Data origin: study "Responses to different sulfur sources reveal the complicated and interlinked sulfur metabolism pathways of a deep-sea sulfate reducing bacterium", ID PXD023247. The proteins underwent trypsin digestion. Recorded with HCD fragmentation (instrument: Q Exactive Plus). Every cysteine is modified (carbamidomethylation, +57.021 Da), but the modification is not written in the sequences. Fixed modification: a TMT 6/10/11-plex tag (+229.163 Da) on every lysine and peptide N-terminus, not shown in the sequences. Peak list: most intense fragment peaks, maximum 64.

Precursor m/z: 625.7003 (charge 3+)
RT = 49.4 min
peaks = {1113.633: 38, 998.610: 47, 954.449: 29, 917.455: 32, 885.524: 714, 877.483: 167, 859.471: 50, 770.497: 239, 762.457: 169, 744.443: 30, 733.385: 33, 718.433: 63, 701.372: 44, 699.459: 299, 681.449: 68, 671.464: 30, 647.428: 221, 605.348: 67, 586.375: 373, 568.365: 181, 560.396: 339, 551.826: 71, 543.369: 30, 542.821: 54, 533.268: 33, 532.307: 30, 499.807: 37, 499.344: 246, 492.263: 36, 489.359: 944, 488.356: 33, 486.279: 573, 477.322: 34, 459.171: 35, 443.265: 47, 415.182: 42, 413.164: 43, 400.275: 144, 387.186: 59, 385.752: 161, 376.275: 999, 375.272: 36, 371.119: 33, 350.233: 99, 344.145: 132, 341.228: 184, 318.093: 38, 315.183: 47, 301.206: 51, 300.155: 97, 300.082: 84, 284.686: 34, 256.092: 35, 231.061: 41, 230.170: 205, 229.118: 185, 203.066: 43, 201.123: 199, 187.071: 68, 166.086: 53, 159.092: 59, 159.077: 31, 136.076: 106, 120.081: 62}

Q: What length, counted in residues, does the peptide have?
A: 14 amino acid residues.

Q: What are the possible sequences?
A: AVVSLADLDDSALK
Confidence in the match: very strong

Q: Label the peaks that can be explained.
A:
376.275	y1
489.359	y2
885.524	b7
586.375	b4
560.396	y3
699.459	b5
499.344	b3
770.497	b6
647.428	y4
230.170	intact tag
201.123	internal SL
229.118	internal DL
568.365	b4-H2O
762.457	y5
877.483	y6
400.275	b2
344.145	internal DLD
300.155	internal LAD
300.082	internal DDS-H2O
681.449	b5-H2O
187.071	internal AD
387.186	internal SLAD
301.206	b1
859.471	y6-H2O
998.610	b8
203.066	internal DS
415.182	internal ADLD
231.061	internal DD
1113.633	b9
318.093	internal DDS
459.171	internal DLDD
159.077	internal SA
744.443	y5-H2O
543.369	y3-NH3
671.464	a5

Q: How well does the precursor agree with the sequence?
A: Referenced to the computed m/z of 625.6995, the error is +1.3 ppm.

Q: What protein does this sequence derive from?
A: cysteine synthase (E8L03_09290, A0ABX6NFW0), residues 371 to 384; it is shared, with other genes numbering 1.

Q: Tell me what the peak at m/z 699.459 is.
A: What appears at m/z 699.459 is b5, namely the first 5 residues (AVVSL), charge 1+.